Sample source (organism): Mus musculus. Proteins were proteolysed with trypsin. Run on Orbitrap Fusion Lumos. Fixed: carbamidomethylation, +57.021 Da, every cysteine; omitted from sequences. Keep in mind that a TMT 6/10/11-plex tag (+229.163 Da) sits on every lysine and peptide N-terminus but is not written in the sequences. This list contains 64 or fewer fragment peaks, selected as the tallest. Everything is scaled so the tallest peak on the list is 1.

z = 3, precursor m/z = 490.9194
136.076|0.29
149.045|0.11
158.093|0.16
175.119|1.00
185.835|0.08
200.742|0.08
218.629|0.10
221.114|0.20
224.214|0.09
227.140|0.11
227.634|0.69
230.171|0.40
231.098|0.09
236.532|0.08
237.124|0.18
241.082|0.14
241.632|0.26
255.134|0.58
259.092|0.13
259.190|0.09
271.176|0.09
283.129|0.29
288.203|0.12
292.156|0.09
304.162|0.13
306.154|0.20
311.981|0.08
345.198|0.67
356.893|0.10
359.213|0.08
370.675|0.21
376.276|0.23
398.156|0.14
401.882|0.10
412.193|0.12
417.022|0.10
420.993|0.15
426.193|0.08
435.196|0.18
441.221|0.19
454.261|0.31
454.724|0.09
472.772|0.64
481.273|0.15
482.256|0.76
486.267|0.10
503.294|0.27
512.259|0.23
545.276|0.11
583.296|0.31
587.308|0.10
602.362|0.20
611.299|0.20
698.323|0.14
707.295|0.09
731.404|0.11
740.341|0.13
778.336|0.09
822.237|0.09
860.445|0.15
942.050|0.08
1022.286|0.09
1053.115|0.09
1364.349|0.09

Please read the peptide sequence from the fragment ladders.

The neutral mass is 1469.736 Da for the 3+ precursor at m/z 490.9194.

y ladder, starting at 19.018 for water plus a proton, read from the C-terminus:
y1 175.119: +156.101 = R
y2 288.203: +113.084 = L/I
y4 503.294: +215.091 = maybe N + T, or Q + S; order not shown
y5 602.362: +99.068 = V
y6 731.404: +129.042 = E
y7 860.445: +129.041 = E
End of the y ladder to MH+: 610.30 = a gap of unknown composition

b ladder, read from the N-terminal end, beginning with a proton (1.007):
b1 345.198: +344.191 = a gap consistent with D, after taking off the terminal +229.16
b2 482.256: +137.058 = H
b3 611.299: +129.043 = E
b4 740.341: +129.042 = E

The steps fix (344.191 Da)HEEEV(215.091 Da)LR, where a mass stands for residues that they leave open. Each L may be isoleucine.

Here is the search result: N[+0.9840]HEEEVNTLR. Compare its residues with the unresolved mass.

The gap of 344.191 is [+229.1629]-N[+0.9840], calculated 344.190.
The gap of 215.091 is NT, calculated 215.091.
Whole peptide: calculated 1469.731 Da, measured 1469.736.

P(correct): 99%
Peak assignments:
* 175.119 = y1 +R
* 288.203 = y2 +L
* 503.294 = y4 +NT
* 602.362 = y5 +V
* 731.404 = y6 +E
* 860.445 = y7 +E
* 345.198 = b1 +N[+0.9840]
* 482.256 = b2 +H
* 241.632 = b2²⁺
* 611.299 = b3 +E
* 306.154 = b3²⁺
* 740.341 = b4 +E
* 370.675 = b4²⁺
* 435.196 = b5²⁺ +E
* 158.093 = y1-NH3
* 271.176 = y2-NH3
* 486.267 = y4-NH3
* 426.193 = b5-H2O²⁺
* 454.261 = a2
* 231.098 = internal EE-CO
* 241.082 = internal EE-H2O
* 259.092 = internal EE
* 230.171 = cleaved tag